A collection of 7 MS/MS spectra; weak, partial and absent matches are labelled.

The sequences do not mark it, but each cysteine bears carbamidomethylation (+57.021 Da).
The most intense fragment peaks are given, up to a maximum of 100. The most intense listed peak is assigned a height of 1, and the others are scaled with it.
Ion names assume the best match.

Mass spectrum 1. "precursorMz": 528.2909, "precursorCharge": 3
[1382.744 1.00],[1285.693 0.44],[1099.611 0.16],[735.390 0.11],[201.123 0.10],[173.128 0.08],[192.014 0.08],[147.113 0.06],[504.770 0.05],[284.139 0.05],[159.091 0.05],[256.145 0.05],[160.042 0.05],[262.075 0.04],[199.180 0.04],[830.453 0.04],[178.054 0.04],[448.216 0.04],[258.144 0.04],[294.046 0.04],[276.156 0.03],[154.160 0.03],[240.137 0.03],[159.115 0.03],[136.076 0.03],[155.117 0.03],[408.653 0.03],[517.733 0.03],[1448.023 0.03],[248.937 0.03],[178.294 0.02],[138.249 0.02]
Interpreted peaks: y1 +K = 147.113; y2 +E = 276.156; y9 = 1099.611; y10 +W = 1285.693; y11 +P = 1382.744; y12++ +S = 735.390; b2 +LS = 201.123; y2-H2O = 258.144; a2 = 173.128; int. PW-CO = 256.145; int. PW = 284.139; imm(W) = 159.091
Best match: LSPWIRPDSK(+27.99)VEK
Reliability: strong
Chemical formula: C72H115N19O21 | Protein: Protein arginine N-methyltransferase 5 (PRMT5, O14744)

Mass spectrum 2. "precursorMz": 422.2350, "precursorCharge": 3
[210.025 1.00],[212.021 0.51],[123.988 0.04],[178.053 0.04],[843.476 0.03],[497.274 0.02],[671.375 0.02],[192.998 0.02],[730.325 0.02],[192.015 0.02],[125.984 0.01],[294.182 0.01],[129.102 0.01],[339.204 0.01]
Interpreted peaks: y6 = 671.375; b5 = 497.274; y1-H2O = 129.102
Best match: KEAPAPPK(+27.99)AEAK
Reliability: very weak
Other possibilities: KEAPAPPKAEAK(+27.99) (very weak)

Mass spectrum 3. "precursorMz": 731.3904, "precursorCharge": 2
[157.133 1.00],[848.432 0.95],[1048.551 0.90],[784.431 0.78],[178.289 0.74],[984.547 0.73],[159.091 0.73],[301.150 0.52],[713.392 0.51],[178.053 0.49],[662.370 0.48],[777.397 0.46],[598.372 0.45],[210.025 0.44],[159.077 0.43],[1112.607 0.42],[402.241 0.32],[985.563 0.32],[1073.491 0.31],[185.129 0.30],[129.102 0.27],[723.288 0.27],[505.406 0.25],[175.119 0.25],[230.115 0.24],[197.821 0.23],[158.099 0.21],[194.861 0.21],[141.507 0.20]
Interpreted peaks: y1 +R = 175.119; y5 = 662.370; y6 +D = 777.397; y7 +A = 848.432; y9 +SL = 1048.551; b2 +AI = 185.129; y5-CH4SO = 598.372; y6-CH4SO = 713.392; y7-CH4SO = 784.431; y9-CH4SO = 984.547; y11-CH4SO = 1112.607; a2 = 157.133; int. TGA = 230.115
Best match: AITGASLADIM(+15.99)AK(+27.99)R
Reliability: strong
Chemical formula: C61H108N18O21S | Protein: Large ribosomal subunit protein eL24 (RPL24, P83731)

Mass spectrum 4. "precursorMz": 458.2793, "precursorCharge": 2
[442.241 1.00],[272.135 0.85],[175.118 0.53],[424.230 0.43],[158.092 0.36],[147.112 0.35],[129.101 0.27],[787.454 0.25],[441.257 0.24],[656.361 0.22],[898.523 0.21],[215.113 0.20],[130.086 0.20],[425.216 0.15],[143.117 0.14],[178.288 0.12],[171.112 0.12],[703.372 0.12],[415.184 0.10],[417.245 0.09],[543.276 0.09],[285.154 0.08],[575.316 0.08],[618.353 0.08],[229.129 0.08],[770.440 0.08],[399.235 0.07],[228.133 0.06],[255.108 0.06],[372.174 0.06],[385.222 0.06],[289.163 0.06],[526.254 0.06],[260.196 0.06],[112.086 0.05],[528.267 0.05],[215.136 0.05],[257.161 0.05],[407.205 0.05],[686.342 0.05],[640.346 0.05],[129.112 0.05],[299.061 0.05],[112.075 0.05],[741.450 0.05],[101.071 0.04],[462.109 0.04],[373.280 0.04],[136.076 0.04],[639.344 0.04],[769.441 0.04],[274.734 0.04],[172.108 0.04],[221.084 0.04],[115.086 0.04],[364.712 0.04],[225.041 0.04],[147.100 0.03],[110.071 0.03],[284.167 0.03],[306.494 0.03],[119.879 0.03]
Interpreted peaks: y1 +K = 147.112; y2 +L = 260.196; y3 +L = 373.280; y6 +K(+27.99)EE = 787.454; b4 = 543.276; b5 +L = 656.361; b6 +L = 769.441; b6++ = 385.222; y1-H2O = 129.101; y1-NH3 = 130.086; b4-NH3 = 526.254; a6 = 741.450
Best match: KK(+27.99)EELLK
Reliability: moderate
Other possibilities: K(+27.99)KEELLK (very weak)

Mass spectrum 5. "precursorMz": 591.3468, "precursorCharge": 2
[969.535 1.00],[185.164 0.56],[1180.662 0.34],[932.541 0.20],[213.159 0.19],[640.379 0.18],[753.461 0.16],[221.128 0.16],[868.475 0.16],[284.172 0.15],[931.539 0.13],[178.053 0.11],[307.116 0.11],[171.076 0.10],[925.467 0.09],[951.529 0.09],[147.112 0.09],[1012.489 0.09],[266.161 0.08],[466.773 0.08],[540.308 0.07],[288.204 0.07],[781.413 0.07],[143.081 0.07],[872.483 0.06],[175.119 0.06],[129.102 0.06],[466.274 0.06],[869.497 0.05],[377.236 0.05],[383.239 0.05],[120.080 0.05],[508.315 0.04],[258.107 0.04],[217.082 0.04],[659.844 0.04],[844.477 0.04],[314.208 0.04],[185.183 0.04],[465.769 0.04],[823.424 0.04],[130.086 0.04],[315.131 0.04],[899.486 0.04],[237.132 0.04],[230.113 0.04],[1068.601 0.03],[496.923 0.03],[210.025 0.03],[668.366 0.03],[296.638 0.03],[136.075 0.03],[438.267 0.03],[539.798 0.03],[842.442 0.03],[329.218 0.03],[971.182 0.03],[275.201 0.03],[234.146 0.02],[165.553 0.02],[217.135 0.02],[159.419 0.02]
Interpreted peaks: y1 +K = 147.112; y2 +H = 284.172; y3 +V = 383.239; y5 +TK(+27.99) = 640.379; y6 +L = 753.461; y6++ = 377.236; y8 +TD = 969.535; y9 +V = 1068.601; b2 +LV = 213.159; b3 +T = 314.208; y1-H2O = 129.102; y1-NH3 = 130.086; y2-H2O = 266.161; y8-H2O = 951.529; a2 = 185.164; int. TD = 217.082; int. VH = 237.132
Best match: LVTDLTK(+27.99)VHK
Reliability: strong
Chemical formula: C53H92N14O16 | Protein: Albumin (ALB, P02769)

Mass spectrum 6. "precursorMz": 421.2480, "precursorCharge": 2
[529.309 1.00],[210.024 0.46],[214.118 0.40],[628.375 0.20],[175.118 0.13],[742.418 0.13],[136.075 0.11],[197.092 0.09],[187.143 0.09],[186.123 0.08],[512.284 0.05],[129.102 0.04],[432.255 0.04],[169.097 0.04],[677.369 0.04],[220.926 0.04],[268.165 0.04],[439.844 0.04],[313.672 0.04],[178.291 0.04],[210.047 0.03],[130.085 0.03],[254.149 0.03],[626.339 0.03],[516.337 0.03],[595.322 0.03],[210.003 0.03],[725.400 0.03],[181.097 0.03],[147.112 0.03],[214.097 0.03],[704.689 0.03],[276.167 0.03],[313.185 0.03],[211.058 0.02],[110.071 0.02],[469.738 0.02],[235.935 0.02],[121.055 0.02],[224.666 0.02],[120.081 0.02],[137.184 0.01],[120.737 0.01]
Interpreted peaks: y1 +R = 175.118; y2 +T = 276.167; y3 +K(+27.99) = 432.255; y4 +P = 529.309; y5 +V = 628.375; y6 +N = 742.418; b2 +VN = 214.118; b3 +V = 313.185; y4-NH3 = 512.284; b2-NH3 = 197.092; a2 = 186.123; int. PK(+27.99) = 254.149
Best match: VNVPK(+27.99)TR
Reliability: strong
Chemical formula: C36H64N12O11

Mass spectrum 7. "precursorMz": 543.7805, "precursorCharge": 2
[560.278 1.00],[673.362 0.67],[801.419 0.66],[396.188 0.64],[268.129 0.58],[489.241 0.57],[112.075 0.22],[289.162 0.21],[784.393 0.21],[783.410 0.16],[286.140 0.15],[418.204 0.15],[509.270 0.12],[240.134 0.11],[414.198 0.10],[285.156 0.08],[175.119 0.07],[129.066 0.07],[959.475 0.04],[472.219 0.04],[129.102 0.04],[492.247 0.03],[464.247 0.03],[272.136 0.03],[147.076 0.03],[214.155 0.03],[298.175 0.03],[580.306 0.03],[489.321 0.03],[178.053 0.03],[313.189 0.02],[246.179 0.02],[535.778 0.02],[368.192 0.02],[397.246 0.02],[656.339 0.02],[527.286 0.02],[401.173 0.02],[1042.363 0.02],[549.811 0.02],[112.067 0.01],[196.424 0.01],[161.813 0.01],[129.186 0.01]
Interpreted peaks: y1 +R = 175.119; y2 +N = 289.162; y3 +E = 418.204; y4 +A = 489.241; y5 +A = 560.278; y6 +L = 673.362; y7 +Q = 801.419; b2 +EK(+27.99) = 286.140; b3 +Q = 414.198; b4 +L = 527.286; y2-NH3 = 272.136; y3-NH3 = 401.173; y4-NH3 = 472.219; y6-NH3 = 656.339; y7-H2O = 783.410; y7-NH3 = 784.393; b2-H2O = 268.129; b3-H2O = 396.188; b4-H2O = 509.270; b5-H2O = 580.306; int. K(+27.99)Q = 285.156; int. QLA = 313.189
Best match: EK(+27.99)QLAAENR
Reliability: strong
Chemical formula: C44H75N15O17 | Protein: Myosin-9 (MYH9, P35579)

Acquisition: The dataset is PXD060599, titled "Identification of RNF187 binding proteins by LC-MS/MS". The biological source of the sample is Homo sapiens. The study asks which proteins bind the E3 ubiquitin ligase RNF187 in human spermatogonial stem cells. A human spermatogonial stem cell line was transfected with either a GFP control plasmid or a Flag-RNF187 plasmid. Anti-Flag immunoprecipitates were analysed by in-gel digestion and label-free LC-MS/MS. Protease: trypsin. Acquisition was done on Orbitrap Fusion Lumos. Peaks come from MaxQuant's processed lists, in which most multiply charged fragments are given as 1+.